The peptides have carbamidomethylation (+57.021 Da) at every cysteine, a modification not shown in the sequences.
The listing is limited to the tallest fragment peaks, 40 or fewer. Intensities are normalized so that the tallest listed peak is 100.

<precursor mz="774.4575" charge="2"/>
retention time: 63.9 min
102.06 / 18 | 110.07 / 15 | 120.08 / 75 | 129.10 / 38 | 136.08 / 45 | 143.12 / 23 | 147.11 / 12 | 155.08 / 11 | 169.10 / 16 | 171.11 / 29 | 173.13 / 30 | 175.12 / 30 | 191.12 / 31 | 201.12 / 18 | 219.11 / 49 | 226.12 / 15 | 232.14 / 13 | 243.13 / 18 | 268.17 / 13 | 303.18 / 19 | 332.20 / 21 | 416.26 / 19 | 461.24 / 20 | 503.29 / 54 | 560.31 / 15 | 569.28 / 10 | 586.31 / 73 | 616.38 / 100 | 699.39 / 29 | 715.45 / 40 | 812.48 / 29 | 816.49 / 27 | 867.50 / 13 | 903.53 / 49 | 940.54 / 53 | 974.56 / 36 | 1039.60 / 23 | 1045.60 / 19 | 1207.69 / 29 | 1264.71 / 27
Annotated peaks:
175.12 y1
303.18 y2
586.31 y4
699.39 y5
812.48 y6
940.54 y7
1039.60 y8
1207.69 y10
1264.71 y11
171.11 b2
569.28 y4-NH3
143.12 a2
226.12 internal GPA
268.17 internal LGP
Proposed peptide: AVLGPAVQLLPWQR
Match confidence: 99%
Mods: none; Mass error: +1.3 ppm; Matched intensity: 33%; Bonds covered: 10 of 13; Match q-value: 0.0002; Neutral mass: 1546.900 Da

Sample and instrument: Enzymatic digestion was performed using trypsin. The instrument was Q Exactive HF-X.